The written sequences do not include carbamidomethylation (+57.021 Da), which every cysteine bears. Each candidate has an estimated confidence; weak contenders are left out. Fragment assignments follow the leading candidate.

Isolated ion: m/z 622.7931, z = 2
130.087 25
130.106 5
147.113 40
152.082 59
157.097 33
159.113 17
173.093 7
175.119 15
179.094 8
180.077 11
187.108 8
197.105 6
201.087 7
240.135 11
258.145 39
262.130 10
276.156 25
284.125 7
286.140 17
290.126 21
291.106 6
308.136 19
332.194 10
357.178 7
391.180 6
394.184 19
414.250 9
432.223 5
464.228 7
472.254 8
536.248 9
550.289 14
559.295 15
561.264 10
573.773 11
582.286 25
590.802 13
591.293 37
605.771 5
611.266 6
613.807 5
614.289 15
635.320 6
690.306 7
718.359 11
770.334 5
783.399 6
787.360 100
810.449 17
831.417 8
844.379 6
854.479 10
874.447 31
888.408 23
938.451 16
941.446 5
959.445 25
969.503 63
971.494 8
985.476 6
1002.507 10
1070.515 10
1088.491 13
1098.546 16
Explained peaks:
| m/z | ion |
|---|---|
| 175.119 | y1 +R |
| 432.223 | y3 +QE |
| 561.264 | y4 +E |
| 690.306 | y5 +E |
| 787.360 | y6 +P |
| 394.184 | y6²⁺ |
| 888.408 | y7 +T |
| 959.445 | y8 +A |
| 1088.491 | y9 +E |
| 157.097 | b2 +GV |
| 286.140 | b3 +E |
| 357.178 | b4 +A |
| 770.334 | y6-NH3 |
| 258.145 | a3 |
Peptide: GVEATPEEQER
Assignment confidence: confident
Modified residues: none; Elemental formula: C50H81N15O22; Bond coverage: 8 of 10; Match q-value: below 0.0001; Observed mass: 1243.572 Da
Further peaks fit a co-eluting peptide: SVARPITEDEK [z=2] - y1 147.113, b2 187.108, y2 276.156, y3 391.180, b4 414.250, y7 831.417, b8 854.479, b9 969.503, b10 1098.546

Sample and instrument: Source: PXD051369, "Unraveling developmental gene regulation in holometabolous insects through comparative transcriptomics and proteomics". Sample species: Bombyx mori. Enzyme: trypsin. MS2 spectra: HCD, acquired on Orbitrap Exploris 480.